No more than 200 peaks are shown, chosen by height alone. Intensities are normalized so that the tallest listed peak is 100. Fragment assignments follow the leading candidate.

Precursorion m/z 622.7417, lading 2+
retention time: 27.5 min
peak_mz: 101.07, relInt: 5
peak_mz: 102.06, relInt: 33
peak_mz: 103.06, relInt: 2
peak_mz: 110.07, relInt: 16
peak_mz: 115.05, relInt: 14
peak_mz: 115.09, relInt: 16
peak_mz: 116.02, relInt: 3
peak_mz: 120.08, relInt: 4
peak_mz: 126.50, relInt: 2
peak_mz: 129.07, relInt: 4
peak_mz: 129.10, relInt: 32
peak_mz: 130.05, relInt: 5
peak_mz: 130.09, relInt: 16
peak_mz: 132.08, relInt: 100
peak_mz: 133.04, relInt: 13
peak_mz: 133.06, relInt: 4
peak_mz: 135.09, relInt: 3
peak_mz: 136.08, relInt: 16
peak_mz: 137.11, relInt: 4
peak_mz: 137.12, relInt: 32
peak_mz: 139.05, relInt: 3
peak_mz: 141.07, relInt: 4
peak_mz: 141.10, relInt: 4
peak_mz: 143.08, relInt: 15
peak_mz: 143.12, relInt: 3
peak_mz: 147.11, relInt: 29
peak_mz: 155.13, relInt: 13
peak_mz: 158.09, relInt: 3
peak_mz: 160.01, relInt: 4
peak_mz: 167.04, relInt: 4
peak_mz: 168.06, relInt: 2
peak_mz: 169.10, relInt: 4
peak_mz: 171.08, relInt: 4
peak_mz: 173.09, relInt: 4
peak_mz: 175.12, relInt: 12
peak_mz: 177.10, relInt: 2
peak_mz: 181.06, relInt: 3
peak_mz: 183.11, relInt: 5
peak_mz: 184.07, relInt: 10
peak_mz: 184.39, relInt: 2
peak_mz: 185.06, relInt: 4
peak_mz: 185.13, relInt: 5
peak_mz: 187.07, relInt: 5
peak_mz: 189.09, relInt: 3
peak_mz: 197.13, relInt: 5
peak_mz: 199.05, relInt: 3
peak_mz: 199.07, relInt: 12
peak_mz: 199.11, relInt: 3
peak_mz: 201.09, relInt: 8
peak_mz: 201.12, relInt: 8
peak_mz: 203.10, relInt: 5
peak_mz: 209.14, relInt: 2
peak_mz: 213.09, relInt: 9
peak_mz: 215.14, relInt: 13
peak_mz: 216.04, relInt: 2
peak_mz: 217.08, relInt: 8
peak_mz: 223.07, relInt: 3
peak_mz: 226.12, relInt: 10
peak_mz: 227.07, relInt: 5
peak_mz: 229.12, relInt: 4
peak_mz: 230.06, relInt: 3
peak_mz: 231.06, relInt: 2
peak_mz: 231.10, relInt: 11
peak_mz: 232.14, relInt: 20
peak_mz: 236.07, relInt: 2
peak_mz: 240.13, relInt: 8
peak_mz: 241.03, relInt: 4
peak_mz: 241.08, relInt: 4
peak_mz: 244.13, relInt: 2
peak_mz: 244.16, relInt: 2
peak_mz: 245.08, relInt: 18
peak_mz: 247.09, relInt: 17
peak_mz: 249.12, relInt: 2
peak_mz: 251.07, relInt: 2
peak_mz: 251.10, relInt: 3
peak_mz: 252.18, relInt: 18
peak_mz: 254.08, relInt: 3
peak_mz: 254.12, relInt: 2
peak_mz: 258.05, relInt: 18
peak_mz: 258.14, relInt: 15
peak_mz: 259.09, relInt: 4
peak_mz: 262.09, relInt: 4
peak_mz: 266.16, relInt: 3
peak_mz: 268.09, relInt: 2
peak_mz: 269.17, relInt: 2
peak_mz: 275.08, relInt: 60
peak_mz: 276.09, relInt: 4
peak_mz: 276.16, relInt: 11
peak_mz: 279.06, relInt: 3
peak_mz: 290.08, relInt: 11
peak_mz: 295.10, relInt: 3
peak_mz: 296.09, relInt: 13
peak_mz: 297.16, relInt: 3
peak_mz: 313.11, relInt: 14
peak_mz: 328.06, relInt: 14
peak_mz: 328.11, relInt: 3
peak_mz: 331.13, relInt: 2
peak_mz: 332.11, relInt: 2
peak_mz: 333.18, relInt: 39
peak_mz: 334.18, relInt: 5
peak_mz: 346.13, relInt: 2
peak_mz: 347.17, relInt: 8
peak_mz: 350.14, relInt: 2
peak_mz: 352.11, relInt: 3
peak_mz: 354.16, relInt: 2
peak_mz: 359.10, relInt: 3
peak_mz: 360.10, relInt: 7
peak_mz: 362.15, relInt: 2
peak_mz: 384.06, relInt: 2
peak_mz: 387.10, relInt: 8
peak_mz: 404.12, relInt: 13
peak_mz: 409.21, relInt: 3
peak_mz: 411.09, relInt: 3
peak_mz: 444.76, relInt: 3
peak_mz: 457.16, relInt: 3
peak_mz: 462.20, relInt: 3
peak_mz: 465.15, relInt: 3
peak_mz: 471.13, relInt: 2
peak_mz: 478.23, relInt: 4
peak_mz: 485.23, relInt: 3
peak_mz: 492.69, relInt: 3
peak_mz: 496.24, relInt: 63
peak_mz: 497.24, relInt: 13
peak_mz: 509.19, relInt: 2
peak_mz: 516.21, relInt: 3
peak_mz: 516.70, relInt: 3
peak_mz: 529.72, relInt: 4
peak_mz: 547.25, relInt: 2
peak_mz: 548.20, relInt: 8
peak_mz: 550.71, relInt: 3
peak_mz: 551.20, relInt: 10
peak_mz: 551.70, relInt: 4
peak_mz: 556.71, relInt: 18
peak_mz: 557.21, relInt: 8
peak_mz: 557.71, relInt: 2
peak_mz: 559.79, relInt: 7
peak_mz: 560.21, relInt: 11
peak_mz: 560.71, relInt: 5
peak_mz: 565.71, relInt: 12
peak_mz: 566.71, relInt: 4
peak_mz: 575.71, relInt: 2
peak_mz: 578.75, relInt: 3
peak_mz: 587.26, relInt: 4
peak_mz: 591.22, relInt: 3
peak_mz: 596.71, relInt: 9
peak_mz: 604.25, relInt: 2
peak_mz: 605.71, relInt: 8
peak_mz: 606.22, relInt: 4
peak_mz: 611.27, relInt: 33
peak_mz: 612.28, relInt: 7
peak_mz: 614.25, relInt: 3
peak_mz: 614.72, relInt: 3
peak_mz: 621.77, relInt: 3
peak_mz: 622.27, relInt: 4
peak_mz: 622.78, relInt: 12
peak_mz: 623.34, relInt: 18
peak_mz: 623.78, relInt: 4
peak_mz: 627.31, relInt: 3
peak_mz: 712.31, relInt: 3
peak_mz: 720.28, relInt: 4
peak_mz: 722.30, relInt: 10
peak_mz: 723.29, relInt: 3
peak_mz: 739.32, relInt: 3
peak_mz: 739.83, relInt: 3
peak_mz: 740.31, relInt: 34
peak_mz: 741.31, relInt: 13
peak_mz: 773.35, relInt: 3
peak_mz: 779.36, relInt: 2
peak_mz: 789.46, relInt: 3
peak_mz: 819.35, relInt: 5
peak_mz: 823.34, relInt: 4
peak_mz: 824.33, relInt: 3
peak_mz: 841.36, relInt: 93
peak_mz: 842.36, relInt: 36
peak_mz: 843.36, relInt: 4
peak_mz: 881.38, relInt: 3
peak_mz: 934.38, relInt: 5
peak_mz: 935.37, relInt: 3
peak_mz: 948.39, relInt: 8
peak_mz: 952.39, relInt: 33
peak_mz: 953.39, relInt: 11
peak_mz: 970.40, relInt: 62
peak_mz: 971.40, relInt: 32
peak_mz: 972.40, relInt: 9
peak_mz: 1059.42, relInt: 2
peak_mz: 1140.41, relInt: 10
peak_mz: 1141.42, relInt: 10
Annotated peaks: imm(E) at 102.06; imm(E) 13C at 103.06; y1-H2O at 129.10; y1-NH3 at 130.09; imm(C(cam)) at 133.04; imm(Y) at 136.08; y1 at 147.11; internal GE at 187.07; internal ET-CO at 203.10; internal ET-H2O at 213.09; internal ED-CO at 217.08; internal ED-H2O at 227.07; internal ET at 231.10; internal ED at 245.08; a2 at 247.09; b2-NH3 at 258.05; y2-H2O at 258.14; internal C(+57.02)E-CO at 262.09; b2 at 275.08; b2 13C at 276.09; y2 at 276.16; internal C(+57.02)E at 290.08; internal TED-H2O at 328.11; y3 at 333.18; y3 13C at 334.18; internal TED at 346.13; internal YGE at 350.14; b3-NH3 at 387.10; b3 at 404.12; y4-H2O at 478.23; y4 at 496.24; y4 13C at 497.24; internal TEDY at 509.19; y9-H2O++ at 556.71; y9-H2O++ 13C at 557.21; y9++ at 565.71; y5 at 611.27; y5 13C at 612.28; y6-H2O at 722.30; y6 at 740.31; y6 13C at 741.31; y7 at 841.36; y7 13C at 842.36; y7 13C2 at 843.36; y8-H2O at 952.39; y8-H2O 13C at 953.39; y8 at 970.40; y8 13C at 971.40; y8 13C2 at 972.40
Candidate: NC(+57.02)ETEDYGEK
How sure: very strong
Mods: carbamidomethylation on C2; Elemental formula: C49H73N13O23S; Monoisotopic mass: 1243.4663 Da; Matched intensity: 53%; Measured neutral mass: 1243.469 Da; Order taken from the database: none

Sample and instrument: Organism of origin: Homo sapiens. Sample details: material: formalin-fixed paraffin-embedded tumor tissue; clinical group: diffuse large B-cell lymphoma; mixed: patient tumor and super-SILAC cell line standard; extract: tryptic peptides, strong anion exchange fractionation. Fragmentation = HCD.